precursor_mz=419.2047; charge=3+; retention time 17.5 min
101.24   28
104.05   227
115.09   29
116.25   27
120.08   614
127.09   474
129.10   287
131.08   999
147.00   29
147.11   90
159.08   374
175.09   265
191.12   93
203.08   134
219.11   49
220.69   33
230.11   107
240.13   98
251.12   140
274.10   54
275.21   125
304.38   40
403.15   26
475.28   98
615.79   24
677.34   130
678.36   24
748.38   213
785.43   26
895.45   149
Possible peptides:
* SAAMFASDAEKK [99%]
Mods: none; Elemental formula: C53H86N14O19S; Calculated mass: 1254.5914 Da; Precursor error: +0.7 ppm; Bonds covered: 8 of 11; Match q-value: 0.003; Source protein: 60S ribosomal protein L6 (PCOR1329_LOCUS73465, A0ABN9X559); Position in protein: 185-196; Neutral mass: 1254.592 Da; Order not fixed by the main ion series: S1-A2, S7-D8, A9-E10
Explained peaks: 104.05 is immonium M, 120.08 is immonium F, 129.10 is y1-H2O, 131.08 is a2, 147.11 is y1, 159.08 is b2, 175.09 is internal AM-CO, 191.12 is internal FA-CO, 203.08 is internal AM, 219.11 is internal FA, 230.11 is b3, 274.10 is internal ASD, 275.21 is y2, 475.28 is y4, 677.34 is y6, 748.38 is y7, 895.45 is y8

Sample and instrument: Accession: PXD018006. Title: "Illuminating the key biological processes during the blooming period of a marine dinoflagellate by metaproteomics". Source organism: Prorocentrum donghaiense. Experimental condition: material: cells (field phytoplankton); setting: coastal sea, dinoflagellate bloom area; extract: tryptic peptides, high-pH reversed-phase fraction. The protein sample was treated with trypsin for digestion. The measurements used Q Exactive HF as the mass spectrometer and HCD for fragmentation.